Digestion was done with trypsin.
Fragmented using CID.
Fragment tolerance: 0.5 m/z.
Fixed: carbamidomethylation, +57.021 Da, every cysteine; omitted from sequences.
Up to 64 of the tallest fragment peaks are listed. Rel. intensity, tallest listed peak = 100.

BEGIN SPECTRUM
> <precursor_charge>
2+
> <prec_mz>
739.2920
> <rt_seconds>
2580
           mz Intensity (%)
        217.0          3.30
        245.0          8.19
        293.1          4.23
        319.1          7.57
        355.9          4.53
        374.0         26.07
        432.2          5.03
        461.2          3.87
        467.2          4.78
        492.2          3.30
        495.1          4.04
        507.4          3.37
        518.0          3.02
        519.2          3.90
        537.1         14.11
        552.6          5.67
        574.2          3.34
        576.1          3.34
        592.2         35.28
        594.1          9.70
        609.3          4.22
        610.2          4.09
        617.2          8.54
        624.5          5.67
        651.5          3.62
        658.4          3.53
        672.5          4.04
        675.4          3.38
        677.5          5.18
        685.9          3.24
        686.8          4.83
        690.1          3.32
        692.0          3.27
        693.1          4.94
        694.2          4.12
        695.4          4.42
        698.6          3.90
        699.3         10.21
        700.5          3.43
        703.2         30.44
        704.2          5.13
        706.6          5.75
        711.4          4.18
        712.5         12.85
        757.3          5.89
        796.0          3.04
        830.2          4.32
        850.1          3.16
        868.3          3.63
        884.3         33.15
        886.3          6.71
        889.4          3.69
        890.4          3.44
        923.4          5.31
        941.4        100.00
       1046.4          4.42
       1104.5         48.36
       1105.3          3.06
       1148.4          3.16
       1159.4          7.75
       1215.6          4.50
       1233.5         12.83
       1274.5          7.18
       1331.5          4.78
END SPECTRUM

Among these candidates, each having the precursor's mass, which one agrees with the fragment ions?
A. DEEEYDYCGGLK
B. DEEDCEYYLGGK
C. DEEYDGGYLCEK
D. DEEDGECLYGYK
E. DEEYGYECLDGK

Choose E, DEEYGYECLDGK.

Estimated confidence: 0.99
Explained peaks:
- y8, 941.4
- y9, 1104.5
- y5, 592.2
- y7, 884.3
- b3, 374.0
- b4, 537.1
- y10, 1233.5
- b5, 594.1
- y10++, 617.2
- b2, 245.0
- b9, 1159.4
- y3, 319.1
- b10, 1274.5
- b7, 886.3
- b6, 757.3
- y8-H2O, 923.4
- y4, 432.2
- b11, 1331.5
- y10-H2O, 1215.6
- b8, 1046.4
- b4-H2O, 519.2
- b7-H2O, 868.3
- b5-H2O, 576.1
- y5-H2O, 574.2
- a2, 217.0